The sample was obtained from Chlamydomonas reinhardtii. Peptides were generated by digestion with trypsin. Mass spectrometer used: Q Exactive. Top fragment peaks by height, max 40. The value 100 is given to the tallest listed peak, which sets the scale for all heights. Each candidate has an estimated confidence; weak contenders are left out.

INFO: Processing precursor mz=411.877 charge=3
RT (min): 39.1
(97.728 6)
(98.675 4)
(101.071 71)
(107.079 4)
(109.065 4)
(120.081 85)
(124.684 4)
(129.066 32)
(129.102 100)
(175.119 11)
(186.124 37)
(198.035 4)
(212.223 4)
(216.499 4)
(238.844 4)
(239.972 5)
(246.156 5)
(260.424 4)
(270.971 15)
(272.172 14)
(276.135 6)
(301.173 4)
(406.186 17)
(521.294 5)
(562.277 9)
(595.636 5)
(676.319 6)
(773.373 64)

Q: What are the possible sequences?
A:
#1 GAFGKPNGVC(+57.02)AR	very strong, 99%

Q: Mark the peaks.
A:
imm. F	120.081
a2	101.071
y7	773.373
internal-GK	186.124
b2	129.066
y3	406.186
y1	175.119
y5	562.277
b3	276.135
y6	676.319
y2	246.156

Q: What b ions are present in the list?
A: b2 and b3.